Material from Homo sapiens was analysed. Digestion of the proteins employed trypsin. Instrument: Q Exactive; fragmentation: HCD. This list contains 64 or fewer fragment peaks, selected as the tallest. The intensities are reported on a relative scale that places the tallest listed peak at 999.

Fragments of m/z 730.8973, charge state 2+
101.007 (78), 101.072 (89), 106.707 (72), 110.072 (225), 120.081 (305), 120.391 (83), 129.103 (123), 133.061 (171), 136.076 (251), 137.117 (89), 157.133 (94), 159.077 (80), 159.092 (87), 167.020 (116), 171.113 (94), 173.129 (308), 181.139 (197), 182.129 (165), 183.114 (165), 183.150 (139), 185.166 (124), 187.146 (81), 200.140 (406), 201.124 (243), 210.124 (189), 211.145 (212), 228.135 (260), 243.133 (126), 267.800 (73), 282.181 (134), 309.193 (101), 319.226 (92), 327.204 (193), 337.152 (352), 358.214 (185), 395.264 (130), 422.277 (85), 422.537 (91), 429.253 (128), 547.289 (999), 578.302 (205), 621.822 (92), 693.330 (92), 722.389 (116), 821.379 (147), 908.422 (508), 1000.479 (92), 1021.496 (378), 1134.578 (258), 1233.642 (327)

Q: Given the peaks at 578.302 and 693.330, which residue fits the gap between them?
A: Subtraction gives 115.028, which matches the residue mass of aspartate (D) (115.027).

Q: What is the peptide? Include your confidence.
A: QVVILSQDSFYR[Label:13C(6)] [almost certain, 99%]

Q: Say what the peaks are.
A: 101.072 (a1); 120.081 (F immonium); 136.076 (Y immonium); 173.129 (int LS-CO); 181.139 (y1); 183.114 (int LS-H2O); 200.140 (a2); 201.124 (int LS); 210.124 (b2-H2O); 228.135 (b2); 309.193 (b3-H2O); 327.204 (b3); 422.277 (b4-H2O); 578.302 (y4); 693.330 (y5); 722.389 (precursor-NH3²⁺); 821.379 (y6); 908.422 (y7); 1021.496 (y8); 1134.578 (y9); 1233.642 (y10)

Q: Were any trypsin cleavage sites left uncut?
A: None were missed.

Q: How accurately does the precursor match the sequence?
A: The calculated m/z equals 730.8956; accordingly, the error equals +2.3 ppm.

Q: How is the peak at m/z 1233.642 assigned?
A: At m/z 1233.642 the ion is y10, which denotes the last 10 residues (VILSQDSFYR), charge 1+.